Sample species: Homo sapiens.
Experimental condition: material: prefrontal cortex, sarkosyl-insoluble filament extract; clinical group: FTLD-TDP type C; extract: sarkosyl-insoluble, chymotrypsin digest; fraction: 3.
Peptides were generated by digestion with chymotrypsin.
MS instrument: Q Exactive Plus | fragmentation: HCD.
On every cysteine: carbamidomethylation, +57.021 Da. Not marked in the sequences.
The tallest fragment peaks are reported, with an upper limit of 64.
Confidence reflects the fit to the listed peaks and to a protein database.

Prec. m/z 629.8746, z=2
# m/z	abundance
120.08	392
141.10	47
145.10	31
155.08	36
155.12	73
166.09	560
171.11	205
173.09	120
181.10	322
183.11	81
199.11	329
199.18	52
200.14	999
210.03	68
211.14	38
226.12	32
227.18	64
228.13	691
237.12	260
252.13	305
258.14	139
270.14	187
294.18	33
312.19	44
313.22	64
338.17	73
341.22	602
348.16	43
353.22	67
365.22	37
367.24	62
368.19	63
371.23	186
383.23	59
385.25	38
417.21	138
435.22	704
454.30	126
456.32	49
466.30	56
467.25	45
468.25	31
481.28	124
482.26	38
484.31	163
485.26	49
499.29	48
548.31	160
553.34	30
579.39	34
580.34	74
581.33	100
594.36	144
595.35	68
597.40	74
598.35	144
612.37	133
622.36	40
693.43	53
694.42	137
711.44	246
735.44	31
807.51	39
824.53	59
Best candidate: NILISAVLPTAF (0.99)
Mods: none
Formula: C60H99N13O16
Monoisotopic mass: 1257.7333 Da
Cleavages seen: 9 of 11
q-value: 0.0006
Protein match: Ganglioside-induced differentiation-associated protein 1 (GDAP1, Q8TB36)
Protein's organism: Homo sapiens
Annotated peaks: 166.09 -> y1 | 237.12 -> y2 | 338.17 -> y3 | 435.22 -> y4 | 548.31 -> y5 | 228.13 -> b2 | 341.22 -> b3 | 454.30 -> b4 | 612.37 -> b6 | 711.44 -> b7 | 824.53 -> b8 | 417.21 -> y4-H2O | 594.36 -> b6-H2O | 595.35 -> b6-NH3 | 693.43 -> b7-H2O | 694.42 -> b7-NH3 | 200.14 -> a2 | 313.22 -> a3 | 145.10 -> internal TA-CO | 155.08 -> internal TA-H2O | 171.11 -> internal AV | 173.09 -> internal TA | 181.10 -> internal PT-H2O | 199.11 -> internal PT | 199.18 -> internal IL-CO | 211.14 -> internal LP | 227.18 -> internal IL | 252.13 -> internal PTA-H2O | 258.14 -> internal SAV | 270.14 -> internal PTA | 294.18 -> internal LPT-H2O | 312.19 -> internal LPT | 371.23 -> internal ISAV | 383.23 -> internal LPTA | 385.25 -> internal LISA | 120.08 -> immonium F